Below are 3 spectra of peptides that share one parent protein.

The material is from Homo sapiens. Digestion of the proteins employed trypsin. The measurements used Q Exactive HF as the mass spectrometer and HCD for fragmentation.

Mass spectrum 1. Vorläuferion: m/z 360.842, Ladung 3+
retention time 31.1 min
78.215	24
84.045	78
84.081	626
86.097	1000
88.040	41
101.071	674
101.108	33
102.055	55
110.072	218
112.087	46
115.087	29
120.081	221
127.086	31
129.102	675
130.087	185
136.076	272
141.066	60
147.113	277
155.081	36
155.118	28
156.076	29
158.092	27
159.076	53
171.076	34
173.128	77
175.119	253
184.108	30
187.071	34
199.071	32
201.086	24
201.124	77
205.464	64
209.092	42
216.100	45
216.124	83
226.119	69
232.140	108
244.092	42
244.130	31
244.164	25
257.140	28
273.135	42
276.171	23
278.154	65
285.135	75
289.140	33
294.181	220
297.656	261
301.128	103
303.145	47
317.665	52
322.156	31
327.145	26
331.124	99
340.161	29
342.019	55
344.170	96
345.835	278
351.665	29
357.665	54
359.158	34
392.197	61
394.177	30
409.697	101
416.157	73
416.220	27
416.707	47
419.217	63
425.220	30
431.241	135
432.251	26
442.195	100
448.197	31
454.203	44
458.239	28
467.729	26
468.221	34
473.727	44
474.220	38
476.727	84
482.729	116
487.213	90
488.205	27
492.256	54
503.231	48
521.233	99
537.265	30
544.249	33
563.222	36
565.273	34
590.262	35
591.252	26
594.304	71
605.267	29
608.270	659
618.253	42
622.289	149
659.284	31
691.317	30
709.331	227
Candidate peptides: {"[+57.0215]-ADKDYHFK": "85%"}
Matched peaks: K-NH3 immonium at 84.081, D immonium at 88.040, a1+ at 101.071, K immonium at 101.108, H immonium at 110.072, F immonium at 120.081, y1-H2O+ at 129.102, y1-NH3+ at 130.087, Y immonium at 136.076, y1+ at 147.113, a2+ at 216.100, y3++ at 216.124, b2+ at 244.092, y2-H2O+ at 276.171, y4-NH3++ at 289.140, y2+ at 294.181, y4++ at 297.656, internal-DKD at 359.158, b6++ at 394.177, internal-DYH at 416.157, y6++ at 419.217, y3+ at 431.241, internal-YHF at 448.197, y7-H2O++ at 467.729, y7-NH3++ at 468.221, y7++ at 476.727, b4+ at 487.213, internal-KDYH at 544.249, internal-DYHF at 563.222, y4+ at 594.304, y5-H2O+ at 691.317, y5+ at 709.331

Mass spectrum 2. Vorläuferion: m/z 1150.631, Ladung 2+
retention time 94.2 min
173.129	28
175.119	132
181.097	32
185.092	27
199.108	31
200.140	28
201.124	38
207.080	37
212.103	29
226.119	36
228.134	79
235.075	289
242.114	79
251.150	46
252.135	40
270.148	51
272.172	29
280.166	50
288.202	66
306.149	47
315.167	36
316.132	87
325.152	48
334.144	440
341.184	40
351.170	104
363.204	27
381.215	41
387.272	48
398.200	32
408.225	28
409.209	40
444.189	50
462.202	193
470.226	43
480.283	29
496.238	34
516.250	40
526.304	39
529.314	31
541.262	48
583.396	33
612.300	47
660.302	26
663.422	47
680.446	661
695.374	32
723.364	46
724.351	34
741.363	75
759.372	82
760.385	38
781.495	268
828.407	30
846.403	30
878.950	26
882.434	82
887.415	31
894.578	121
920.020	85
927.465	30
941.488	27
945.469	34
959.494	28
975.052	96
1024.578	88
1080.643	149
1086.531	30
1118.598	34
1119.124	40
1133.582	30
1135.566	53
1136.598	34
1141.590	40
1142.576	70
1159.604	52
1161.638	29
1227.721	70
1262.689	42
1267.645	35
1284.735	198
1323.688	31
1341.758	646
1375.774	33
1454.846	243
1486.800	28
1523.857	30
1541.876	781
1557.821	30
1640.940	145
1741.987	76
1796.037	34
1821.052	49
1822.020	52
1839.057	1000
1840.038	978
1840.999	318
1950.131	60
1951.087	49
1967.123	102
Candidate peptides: {"M[+15.9949]SVQPTVSLGGFE[+57.0215]ITPPVVLR": "90%"}
Matched peaks: internal-TV-CO at 173.129, y1+ at 175.119, internal-PT-H2O at 181.097, internal-PT at 199.108, internal-VQ-CO at 200.140, internal-TV at 201.124, a2+ at 207.080, internal-QP at 226.119, internal-VQ at 228.134, b2+ at 235.075, b3-CH4SO+ at 270.148, y2+ at 288.202, a3+ at 306.149, internal-SVQ at 315.167, b3-H2O+ at 316.132, b3+ at 334.144, y3+ at 387.272, b4-H2O+ at 444.189, b4+ at 462.202, y5+ at 583.396, b6+ at 660.302, y6-NH3+ at 663.422, y6+ at 680.446, b7-CH4SO+ at 695.374, b7-H2O+ at 741.363, b7+ at 759.372, y7+ at 781.495, b8+ at 846.403, y8+ at 894.578, y17++ at 920.020, b9+ at 959.494, y18-H2O++ at 975.052, y19-H2O++ at 1024.578, y9+ at 1080.643, y10+ at 1227.721, y11+ at 1284.735, y12+ at 1341.758, y13+ at 1454.846, y14-H2O+ at 1523.857, y14+ at 1541.876, y15+ at 1640.940, y16+ at 1741.987, y17-NH3+ at 1822.020, y17+ at 1839.057

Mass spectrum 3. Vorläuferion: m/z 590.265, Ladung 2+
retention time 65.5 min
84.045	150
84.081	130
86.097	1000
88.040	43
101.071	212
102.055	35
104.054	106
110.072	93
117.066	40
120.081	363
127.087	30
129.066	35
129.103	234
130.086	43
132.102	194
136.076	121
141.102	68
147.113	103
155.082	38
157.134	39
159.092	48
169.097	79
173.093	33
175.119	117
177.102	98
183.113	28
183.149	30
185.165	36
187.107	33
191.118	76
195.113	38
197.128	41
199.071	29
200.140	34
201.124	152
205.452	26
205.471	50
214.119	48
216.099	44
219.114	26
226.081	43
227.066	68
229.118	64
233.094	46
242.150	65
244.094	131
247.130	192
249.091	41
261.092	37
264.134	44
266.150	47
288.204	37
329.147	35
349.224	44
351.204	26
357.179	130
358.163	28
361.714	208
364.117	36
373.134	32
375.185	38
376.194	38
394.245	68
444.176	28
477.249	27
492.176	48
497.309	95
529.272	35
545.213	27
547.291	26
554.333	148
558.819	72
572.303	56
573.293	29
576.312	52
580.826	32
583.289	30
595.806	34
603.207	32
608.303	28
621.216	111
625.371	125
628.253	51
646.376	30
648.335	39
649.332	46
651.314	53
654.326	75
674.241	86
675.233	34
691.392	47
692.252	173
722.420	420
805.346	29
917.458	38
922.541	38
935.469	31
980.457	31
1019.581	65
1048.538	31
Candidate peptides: {"M[+15.9949]TDQEAIQDL": "99%"}
Matched peaks: E-H2O immonium at 84.045, L/I immonium at 86.097, D immonium at 88.040, Q immonium at 101.071, E immonium at 102.055, M immonium at 104.054, y1+ at 132.102, y2-H2O+ at 229.118, y2+ at 247.130, b2+ at 249.091, internal-QEA at 329.147, y3-H2O+ at 357.179, y3-NH3+ at 358.163, b3+ at 364.117, internal-DQE at 373.134, y3+ at 375.185, internal-DQEA at 444.176, b4+ at 492.176, b5-H2O+ at 603.207, b5+ at 621.216, b6-CH4SO+ at 628.253, b6-H2O+ at 674.241, b6-NH3+ at 675.233, b6+ at 692.252, b7+ at 805.346

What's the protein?
Nucleophosmin (NPM1, P06748).

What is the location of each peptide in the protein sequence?
ADKDYHFK (25-32), MSVQPTVSLGGFEITPPVVLR (81-101), MTDQEAIQDL (278-287).

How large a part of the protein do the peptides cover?
The peptides include 39 of the 294 residues of the protein (13%).